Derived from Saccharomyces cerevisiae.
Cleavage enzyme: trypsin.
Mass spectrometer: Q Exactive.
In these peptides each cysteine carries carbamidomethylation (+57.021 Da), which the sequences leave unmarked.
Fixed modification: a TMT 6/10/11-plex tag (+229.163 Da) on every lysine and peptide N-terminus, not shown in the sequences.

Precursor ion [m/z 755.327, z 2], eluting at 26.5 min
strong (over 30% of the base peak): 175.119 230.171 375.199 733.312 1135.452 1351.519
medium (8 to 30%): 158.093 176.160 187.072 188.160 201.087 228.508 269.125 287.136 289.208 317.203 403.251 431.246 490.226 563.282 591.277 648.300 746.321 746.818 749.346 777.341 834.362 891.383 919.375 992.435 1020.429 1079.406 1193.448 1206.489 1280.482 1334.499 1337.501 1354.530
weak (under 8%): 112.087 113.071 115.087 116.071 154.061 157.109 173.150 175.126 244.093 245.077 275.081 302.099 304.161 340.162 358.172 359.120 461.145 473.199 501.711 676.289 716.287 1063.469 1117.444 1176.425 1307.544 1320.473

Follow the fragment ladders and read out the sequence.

The precursor at m/z 755.327 with charge 2+ has a neutral mass of 1508.639 Da.

Reading the y ions from the C-terminus, with water plus a proton (19.018) as the start:
y1 175.119: +156.101 = R
y2 304.161: +129.042 = E
y3 375.199: +71.038 = A
y4 490.226: +115.027 = D
y(n) 676.289: +186.063 = a gap that could be W, or A + D, or E + G
y(n) 733.312: +57.023 = G
y(n) 919.375: +186.063 = a gap that could be W, or A + D, or E + G
y(n) 1079.406: +160.031 = C(+57.02)
y(n) 1193.448: +114.042 = N
Step from the final y ion to the whole peptide (MH+): 316.20 = S with the terminal +229.16

Start at 1.007 (a proton) and follow the b series from the N-terminus:
b1 317.203: +316.196 = S with the terminal +229.16
b2 431.246: +114.043 = N
b3 591.277: +160.031 = C(+57.02)
b4 648.300: +57.023 = G
b5 777.341: +129.041 = E
b6 834.362: +57.021 = G
b7 891.383: +57.021 = G
b8 1020.429: +129.046 = E
b9 1135.452: +115.023 = D
b10 1206.489: +71.037 = A
Between the last b ion and the whole peptide (MH+ - H2O): 285.15 = a gap that could be E + R, or V + W

The peptide comes out as SNCGEGGEDAER, calculated mass 1508.636 Da.

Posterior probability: 99%
Peak assignments:
112.09  R-NH3 immonium
157.11  y1-H2O
158.09  y1-NH3
175.12  y1
187.07  int(GE)
201.09  int(AE)
230.17  whole tag
244.09  int(GEG)
245.08  int(ED)
275.08  int(NC)
287.14  y2-NH3
289.21  a1
302.10  int(GED)
304.16  y2
317.20  b1
358.17  y3-NH3
359.12  int(GGED)
375.20  y3
403.25  a2
431.25  b2
461.15  int(NCGE)
473.20  y4-NH3
490.23  y4
563.28  a3
591.28  b3
648.30  b4
676.29  y6
716.29  y7-NH3
733.31  y7
746.32  precursor-H2O++
746.82  precursor-NH3++
749.35  a5
777.34  b5
834.36  b6
891.38  b7
919.38  y9
992.44  a8
1020.43  b8
1079.41  y10
1117.44  b9-H2O
1135.45  b9
1176.43  y11-NH3
1193.45  y11
1206.49  b10